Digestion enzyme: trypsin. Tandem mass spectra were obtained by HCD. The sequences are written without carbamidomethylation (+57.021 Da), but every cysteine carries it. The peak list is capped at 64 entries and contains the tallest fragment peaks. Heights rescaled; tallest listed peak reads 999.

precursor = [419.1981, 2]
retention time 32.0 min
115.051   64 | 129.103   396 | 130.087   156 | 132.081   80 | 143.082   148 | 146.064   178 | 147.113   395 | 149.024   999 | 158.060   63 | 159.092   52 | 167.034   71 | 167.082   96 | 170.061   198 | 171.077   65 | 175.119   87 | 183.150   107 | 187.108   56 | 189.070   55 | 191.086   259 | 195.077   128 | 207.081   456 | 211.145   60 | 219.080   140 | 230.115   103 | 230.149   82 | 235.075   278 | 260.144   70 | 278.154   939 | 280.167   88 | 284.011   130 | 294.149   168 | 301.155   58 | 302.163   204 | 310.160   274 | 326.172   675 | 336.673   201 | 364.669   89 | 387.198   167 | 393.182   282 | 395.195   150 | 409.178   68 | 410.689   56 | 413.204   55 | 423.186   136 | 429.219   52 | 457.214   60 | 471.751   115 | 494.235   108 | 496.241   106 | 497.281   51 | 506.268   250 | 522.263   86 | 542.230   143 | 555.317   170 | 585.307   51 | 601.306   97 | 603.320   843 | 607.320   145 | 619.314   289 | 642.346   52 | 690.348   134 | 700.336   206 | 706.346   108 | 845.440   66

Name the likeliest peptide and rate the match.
{"M(ox)SPLDMK": "99%"}

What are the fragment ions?
129.103 y1-H2O; 130.087 y1-NH3; 147.113 y1; 171.077 b2-CH4SO; 207.081 a2; 235.075 b2; 260.144 y2-H2O; 278.154 y2; 302.163 y5++; 326.172 PLD internal; 336.673 y6-H2O++; 387.198 prec-CH4SO++; 393.182 y3; 413.204 SPLD internal; 457.214 PLDM internal; 496.241 b5-CH4SO; 506.268 y4; 542.230 b5-H2O; 585.307 y5-H2O; 603.320 y5; 690.348 y6

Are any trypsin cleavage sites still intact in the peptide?
Count: 0.